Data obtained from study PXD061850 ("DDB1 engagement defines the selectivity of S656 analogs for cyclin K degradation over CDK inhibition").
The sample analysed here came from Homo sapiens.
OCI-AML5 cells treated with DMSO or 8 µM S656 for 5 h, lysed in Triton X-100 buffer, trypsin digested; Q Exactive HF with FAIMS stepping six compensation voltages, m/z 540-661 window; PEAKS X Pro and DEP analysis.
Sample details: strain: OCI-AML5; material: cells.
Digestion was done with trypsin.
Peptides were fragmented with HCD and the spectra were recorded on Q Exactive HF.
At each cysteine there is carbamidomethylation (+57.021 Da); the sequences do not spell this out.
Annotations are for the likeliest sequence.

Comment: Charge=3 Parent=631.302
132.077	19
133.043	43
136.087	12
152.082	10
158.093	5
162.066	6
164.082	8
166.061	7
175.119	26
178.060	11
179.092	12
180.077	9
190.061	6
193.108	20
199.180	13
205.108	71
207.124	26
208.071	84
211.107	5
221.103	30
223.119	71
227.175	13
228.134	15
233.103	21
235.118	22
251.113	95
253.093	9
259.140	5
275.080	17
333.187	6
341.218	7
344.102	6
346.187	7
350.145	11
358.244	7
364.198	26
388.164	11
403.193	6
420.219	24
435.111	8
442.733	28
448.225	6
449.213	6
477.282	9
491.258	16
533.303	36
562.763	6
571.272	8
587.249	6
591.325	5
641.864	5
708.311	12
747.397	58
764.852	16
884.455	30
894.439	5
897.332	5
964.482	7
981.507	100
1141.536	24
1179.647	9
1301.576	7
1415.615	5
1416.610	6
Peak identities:
133.04 → imm C(cam)
158.09 → y_1-17
175.12 → y_1
199.18 → internal-LL-28
207.12 → internal-PH-28
223.12 → a_2
227.18 → internal-LL
228.13 → internal-LN
233.10 → b_2-18
235.12 → internal-PH
251.11 → b_2
253.09 → internal-HD
259.14 → y_2-17
275.08 → internal-NC
333.19 → y_3
341.22 → internal-LLN
346.19 → b_3-18
350.15 → internal-PHD
364.20 → b_3
388.16 → internal-LNC
403.19 → y_4-17
420.22 → y_4
435.11 → internal-NCC
442.73 → y_8^2
449.21 → internal-PHDV
477.28 → b_4
491.26 → y_9^2
533.30 → y_5
562.76 → y_10-17^2
571.27 → y_10^2
591.33 → b_5
708.31 → y_12^2
747.40 → y_7
764.85 → y_13^2
884.46 → y_8
964.48 → y_9-17
981.51 → y_9
1141.54 → y_10
1301.58 → y_11
1415.62 → y_12
1416.61 → y_12 M+1
Best hit: (+26.02)-SHLLNCCPHDVLSGTR
Certainty: 85%
Other contenders: none of these (15%)
Modified residues: an acetaldehyde adduct on the N-terminus
Cleavages seen: 12 of 15
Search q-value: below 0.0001
Precursor neutral mass: 1890.884 Da
Order not fixed by the main ion series: S1-H2, D10-V11, G14-T15